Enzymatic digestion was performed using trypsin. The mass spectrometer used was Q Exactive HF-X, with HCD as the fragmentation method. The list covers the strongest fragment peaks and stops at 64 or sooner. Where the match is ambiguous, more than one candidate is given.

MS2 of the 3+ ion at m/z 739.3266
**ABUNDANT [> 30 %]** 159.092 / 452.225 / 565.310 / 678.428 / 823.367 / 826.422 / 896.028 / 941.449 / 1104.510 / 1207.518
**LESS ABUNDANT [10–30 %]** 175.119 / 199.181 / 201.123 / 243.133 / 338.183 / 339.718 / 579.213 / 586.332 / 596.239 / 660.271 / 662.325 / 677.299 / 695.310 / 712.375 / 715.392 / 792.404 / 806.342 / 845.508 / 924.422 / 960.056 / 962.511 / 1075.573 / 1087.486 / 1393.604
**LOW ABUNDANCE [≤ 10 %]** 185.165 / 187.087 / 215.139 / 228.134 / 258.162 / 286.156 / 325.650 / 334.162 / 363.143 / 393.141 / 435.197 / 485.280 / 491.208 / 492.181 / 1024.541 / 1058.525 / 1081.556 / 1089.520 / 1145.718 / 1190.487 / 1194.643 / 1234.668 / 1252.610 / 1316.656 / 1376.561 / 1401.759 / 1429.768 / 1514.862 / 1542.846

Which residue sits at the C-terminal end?
The residue is arginine (R).

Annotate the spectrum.
175.119 → y1 +R
338.183 → y2 +Y
452.225 → y3 +N
565.310 → y4 +I
712.375 → y5 +F
826.422 → y6 +N
941.449 → y7 +D
1104.510 → y8 +Y
1207.518 → y9 +C
1393.604 → y10 +W
596.239 → b5
695.310 → b6 +V
823.367 → b7 +Q
435.197 → y3-NH3
924.422 → y7-NH3
1087.486 → y8-NH3
1190.487 → y9-NH3
1376.561 → y10-NH3
363.143 → b3-NH3
492.181 → b4-NH3
579.213 → b5-NH3
677.299 → b6-H2O
806.342 → b7-NH3
228.134 → internal-VQ
393.141 → internal-YDN
159.092 → W immonium

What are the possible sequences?
QNHESVQWCYDNFINYR (99%)

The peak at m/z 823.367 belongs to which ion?
The annotation at m/z 823.367 is b7, which stands for the first 7 residues (QNHESVQ), charge 1+.